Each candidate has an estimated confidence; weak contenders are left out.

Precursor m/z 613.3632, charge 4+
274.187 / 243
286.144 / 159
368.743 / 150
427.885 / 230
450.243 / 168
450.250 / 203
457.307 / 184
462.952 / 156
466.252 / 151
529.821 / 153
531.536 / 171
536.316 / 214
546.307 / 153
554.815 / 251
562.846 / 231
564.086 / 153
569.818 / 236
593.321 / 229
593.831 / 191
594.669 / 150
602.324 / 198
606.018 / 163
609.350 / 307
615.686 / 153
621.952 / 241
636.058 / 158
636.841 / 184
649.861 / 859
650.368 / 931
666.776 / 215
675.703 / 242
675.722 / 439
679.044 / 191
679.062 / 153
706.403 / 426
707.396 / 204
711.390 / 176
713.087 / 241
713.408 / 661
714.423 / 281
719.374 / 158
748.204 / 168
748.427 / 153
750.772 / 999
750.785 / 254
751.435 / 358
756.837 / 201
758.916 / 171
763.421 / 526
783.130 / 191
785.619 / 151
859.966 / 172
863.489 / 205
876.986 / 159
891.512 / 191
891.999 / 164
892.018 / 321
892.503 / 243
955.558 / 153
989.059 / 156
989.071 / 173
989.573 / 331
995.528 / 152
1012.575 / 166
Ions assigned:
y(2)	274.19
y(10)^2	593.32
y(16)^3	594.67
y(11)^2	649.86
y(11)^2 13C	650.37
y(12)^2	706.40
y(19)^3	713.09
y(20)^3	750.77
y(13)^2	763.42
y(16)^2	891.51
y(16)^2 13C	892.02
y(17)^2	955.56
y(18)^2	1012.58
Rank 1: SLLLNKGAKNILDVARQLNDVR
Match confidence: 0.90
Modified residues: none
Molecular formula: C106H188N34O32
Theoretical neutral mass: 2449.4129 Da
Share of listed intensity explained: 34%
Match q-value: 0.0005
Order not fixed by the main ion series: S1-L2, G7-K9, D13-D20, V21-R22

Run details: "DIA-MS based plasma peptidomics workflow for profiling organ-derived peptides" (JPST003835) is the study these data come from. Sample: Mus musculus. Sample details: material: liver; extract: endogenous peptide extract. The samples were not digested with a protease. The measurements were made on timsTOF HT.